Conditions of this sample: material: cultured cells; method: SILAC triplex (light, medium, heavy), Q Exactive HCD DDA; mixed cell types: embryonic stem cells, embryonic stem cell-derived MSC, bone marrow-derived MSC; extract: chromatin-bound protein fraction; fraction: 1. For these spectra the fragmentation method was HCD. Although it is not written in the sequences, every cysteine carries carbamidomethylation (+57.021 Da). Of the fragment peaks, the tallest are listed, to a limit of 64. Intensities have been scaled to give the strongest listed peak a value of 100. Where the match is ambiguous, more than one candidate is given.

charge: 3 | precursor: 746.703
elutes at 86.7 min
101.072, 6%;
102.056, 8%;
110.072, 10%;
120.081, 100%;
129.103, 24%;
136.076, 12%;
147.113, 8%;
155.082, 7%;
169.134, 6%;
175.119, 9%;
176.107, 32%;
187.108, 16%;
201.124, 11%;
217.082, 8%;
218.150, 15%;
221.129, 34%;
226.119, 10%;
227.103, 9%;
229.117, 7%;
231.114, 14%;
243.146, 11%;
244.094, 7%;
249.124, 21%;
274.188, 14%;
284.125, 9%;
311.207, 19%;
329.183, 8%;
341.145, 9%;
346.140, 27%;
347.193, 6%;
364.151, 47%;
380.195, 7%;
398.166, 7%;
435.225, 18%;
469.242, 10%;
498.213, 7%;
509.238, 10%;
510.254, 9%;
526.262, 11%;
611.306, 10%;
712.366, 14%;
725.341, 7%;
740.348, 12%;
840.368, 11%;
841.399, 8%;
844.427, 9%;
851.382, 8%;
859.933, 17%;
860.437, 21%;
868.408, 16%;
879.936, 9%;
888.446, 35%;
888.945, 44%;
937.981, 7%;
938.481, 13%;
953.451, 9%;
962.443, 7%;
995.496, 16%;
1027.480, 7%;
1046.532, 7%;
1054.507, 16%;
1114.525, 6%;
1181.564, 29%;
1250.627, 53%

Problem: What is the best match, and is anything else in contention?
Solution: FTDVGPENKPVSVQETYEAK (0.99)

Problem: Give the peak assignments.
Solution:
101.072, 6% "imm(Q)";
102.056, 8% "imm(E)";
110.072, 10% "?";
120.081, 100% "imm(F)";
129.103, 24% "y1-H2O";
136.076, 12% "imm(Y)";
147.113, 8% "y1";
155.082, 7% "GP internal";
169.134, 6% "?";
175.119, 9% "?";
176.107, 32% "?";
187.108, 16% "VS internal";
201.124, 11% "y2-NH3";
217.082, 8% "TD internal";
218.150, 15% "y2";
221.129, 34% "a2";
226.119, 10% "?";
227.103, 9% "PE internal";
229.117, 7% "?";
231.114, 14% "b2-H2O";
243.146, 11% "NK internal";
244.094, 7% "EN internal";
249.124, 21% "b2";
274.188, 14% "?";
284.125, 9% "GPE internal";
311.207, 19% "?";
329.183, 8% "y3-H2O";
341.145, 9% "PEN internal";
346.140, 27% "b3-H2O";
347.193, 6% "y3";
364.151, 47% "b3";
380.195, 7% "?";
398.166, 7% "GPEN internal";
435.225, 18% "?";
469.242, 10% "PENK internal";
498.213, 7% "?";
509.238, 10% "?";
510.254, 9% "y4";
526.262, 11% "?";
611.306, 10% "y5";
712.366, 14% "?";
725.341, 7% "?";
740.348, 12% "y6";
840.368, 11% "?";
841.399, 8% "?";
844.427, 9% "?";
851.382, 8% "y7-NH3";
859.933, 17% "y15 2+";
860.437, 21% "y15 2+ M+1";
868.408, 16% "y7";
879.936, 9% "y16-NH3 2+";
888.446, 35% "y16 2+";
888.945, 44% "y16 2+ M+1";
937.981, 7% "y17 2+";
938.481, 13% "y17 2+ M+1";
953.451, 9% "?";
962.443, 7% "?";
995.496, 16% "y18 2+";
1027.480, 7% "?";
1046.532, 7% "?";
1054.507, 16% "y9";
1114.525, 6% "?";
1181.564, 29% "?";
1250.627, 53% "y11"

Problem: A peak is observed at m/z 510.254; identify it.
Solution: The peak at m/z 510.254 comes from y4, that is, the last 4 residues (YEAK), charge 1+.